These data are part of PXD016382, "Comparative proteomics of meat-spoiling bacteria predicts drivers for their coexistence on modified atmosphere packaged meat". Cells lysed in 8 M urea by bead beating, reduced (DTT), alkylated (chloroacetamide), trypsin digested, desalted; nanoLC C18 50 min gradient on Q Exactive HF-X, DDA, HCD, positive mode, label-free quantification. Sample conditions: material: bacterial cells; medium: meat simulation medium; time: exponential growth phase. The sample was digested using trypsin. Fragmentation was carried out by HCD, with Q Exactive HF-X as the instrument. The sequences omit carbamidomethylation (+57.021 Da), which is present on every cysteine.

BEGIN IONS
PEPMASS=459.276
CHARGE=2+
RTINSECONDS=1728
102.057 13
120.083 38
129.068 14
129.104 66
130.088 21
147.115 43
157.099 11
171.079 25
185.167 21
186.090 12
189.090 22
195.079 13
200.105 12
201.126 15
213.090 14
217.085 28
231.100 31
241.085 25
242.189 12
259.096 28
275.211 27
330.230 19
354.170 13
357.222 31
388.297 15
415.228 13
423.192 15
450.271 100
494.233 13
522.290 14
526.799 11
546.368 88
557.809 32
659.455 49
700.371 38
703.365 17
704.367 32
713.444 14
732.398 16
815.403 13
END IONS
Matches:
  EELSALKK | very strong
Modifications: none
Chemical formula: C40H72N10O14
Intensity explained: 55%
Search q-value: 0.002
Protein match: Peptide chain release factor 1 (prfA, A0AAW9K1R5)
Position in protein: 79-86
Observed mass: 916.537 Da
Peak identities: 450.271 precursor-H2O²⁺; 546.368 y5; 129.104 y1-H2O; 659.455 y6; 147.115 y1; 231.100 a2; 259.096 b2; 275.211 y2; 241.085 b2-H2O; 130.088 y1-NH3; 330.230 y6²⁺; 388.297 y3; 201.126 internal-LS; 102.057 a1; 354.170 b3-H2O; 242.189 internal-LK